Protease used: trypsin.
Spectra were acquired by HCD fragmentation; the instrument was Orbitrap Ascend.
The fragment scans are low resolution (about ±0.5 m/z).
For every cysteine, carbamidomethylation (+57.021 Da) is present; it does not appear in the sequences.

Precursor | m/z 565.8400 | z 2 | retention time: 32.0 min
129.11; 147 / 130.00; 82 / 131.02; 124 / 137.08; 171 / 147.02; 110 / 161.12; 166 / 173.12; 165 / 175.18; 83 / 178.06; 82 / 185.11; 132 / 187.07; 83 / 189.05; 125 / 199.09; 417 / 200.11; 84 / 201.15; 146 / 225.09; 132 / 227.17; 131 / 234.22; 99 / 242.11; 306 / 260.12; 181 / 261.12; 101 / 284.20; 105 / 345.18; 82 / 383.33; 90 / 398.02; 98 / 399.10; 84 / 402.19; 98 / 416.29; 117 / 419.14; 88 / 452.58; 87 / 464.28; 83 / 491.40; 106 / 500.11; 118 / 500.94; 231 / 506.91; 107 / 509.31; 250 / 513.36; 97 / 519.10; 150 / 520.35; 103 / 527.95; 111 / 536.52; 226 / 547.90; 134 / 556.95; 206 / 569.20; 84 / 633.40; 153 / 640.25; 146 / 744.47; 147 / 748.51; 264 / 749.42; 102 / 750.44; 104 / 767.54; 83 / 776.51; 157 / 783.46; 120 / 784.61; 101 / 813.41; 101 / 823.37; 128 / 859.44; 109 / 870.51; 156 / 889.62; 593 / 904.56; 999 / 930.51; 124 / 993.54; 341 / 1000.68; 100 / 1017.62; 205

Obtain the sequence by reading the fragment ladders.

The precursor m/z of 565.8400 at charge 2+ translates to a neutral mass of 1129.665 Da.

For the y series, read from the C-terminus and start from water plus a proton (19.018):
y(n) 520.35: +501.33 = a stretch that the mass alone does not identify
y(n) 633.40: +113.05 = L/I
y(n) 748.51: +115.11 = D
y(n) 904.56: +156.05 = a gap, perhaps R, or G + V
y(n) 1017.62: +113.06 = L/I
Step from the last y ion to MH+: 113.05 = L/I

b ions in order from the N-terminus, measured from a proton (1.007):
b2 227.17: +226.16 = a gap, perhaps E + P, or L/I + L/I
b3 284.20: +57.03 = G
b4 383.33: +99.13 = V

Reading, N- to C-terminus: LLGVDL[501.33 Da] (unresolved stretches are given as masses). Read L as L or I.

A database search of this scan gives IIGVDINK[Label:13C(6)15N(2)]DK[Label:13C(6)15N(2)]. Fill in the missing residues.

Gap 501.33 -> NK[Label:13C(6)15N(2)]DK[Label:13C(6)15N(2)] (501.288)
The whole peptide comes to 1129.668 Da, against 1129.665 measured.

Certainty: very high, 99%
Peak labels: 520.35 is y4; 633.40 is y5; 748.51 is y6; 904.56 is y8; 1017.62 is y9; 509.31 is y9 2+; 227.17 is b2; 284.20 is b3; 383.33 is b4; 137.08 is y1-H2O; 199.09 is a2; 556.95 is prec-H2O 2+; 749.42 is y6 M+1